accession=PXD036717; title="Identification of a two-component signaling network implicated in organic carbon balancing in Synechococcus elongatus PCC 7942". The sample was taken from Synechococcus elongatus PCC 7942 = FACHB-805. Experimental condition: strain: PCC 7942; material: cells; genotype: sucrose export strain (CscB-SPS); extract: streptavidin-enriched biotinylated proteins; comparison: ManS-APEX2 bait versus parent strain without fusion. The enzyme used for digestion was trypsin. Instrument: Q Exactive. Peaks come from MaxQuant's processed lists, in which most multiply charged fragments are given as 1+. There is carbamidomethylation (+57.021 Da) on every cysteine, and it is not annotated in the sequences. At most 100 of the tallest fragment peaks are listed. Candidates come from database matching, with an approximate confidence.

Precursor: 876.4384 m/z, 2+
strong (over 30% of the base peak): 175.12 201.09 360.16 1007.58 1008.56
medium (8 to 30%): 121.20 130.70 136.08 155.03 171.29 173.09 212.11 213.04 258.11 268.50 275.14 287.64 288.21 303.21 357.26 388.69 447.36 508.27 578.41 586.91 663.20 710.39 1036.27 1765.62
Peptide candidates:
* AEGQPFDPSLHDAVLR [90%]
PTMs: none; Formula: C77H118N22O25; Calculated mass: 1750.8638 Da; Bond coverage: 5 of 15; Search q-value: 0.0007; Residues whose order the peaks leave open: A1-E2, Q4-L10, H11-V14
Annotation: 175.12 [y_1]; 288.21 [y_2]; 710.39 [y_6]; 201.09 [b_2]; 258.11 [b_3]; 173.09 [a_2]; 360.16 [int PFD]